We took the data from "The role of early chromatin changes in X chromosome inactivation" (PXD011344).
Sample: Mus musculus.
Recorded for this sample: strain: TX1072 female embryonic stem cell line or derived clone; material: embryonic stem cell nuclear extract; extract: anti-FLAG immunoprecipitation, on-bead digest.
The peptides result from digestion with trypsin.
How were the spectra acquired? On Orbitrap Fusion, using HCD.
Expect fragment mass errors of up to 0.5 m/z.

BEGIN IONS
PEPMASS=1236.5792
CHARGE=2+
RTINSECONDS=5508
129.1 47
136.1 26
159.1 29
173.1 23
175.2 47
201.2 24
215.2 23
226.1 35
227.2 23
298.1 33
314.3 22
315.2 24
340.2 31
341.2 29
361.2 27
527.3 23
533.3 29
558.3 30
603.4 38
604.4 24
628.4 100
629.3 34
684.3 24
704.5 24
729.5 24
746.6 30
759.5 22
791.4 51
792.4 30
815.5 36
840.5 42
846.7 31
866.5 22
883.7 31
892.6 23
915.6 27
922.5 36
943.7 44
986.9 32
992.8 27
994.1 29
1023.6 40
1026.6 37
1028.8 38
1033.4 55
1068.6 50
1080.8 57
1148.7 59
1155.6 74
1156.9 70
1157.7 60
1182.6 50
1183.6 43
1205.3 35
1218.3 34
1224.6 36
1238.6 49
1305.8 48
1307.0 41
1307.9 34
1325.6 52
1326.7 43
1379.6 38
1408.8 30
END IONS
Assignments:
* 175.2 = y1 +R
* 603.4 = y5
* 815.5 = y7 +PD
* 1068.6 = y10 +GPV
* 1155.6 = y11 +S
* 729.5 = b7-17
Assignment: TCDSPQNPVDFISGPVPDSPFPR [strong]
Molecular formula: C109H162N28O36S; Monoisotopic mass: 2471.1427 Da; Precursor error: +0.5 ppm; Source protein: Ubiquitin carboxyl-terminal hydrolase 10 (Usp10, P52479); Protein's organism: Mus musculus; Neutral mass: 2471.144 Da; Stretches of unproven order: T1-I12, G14-V16, P17-D18, S19-P22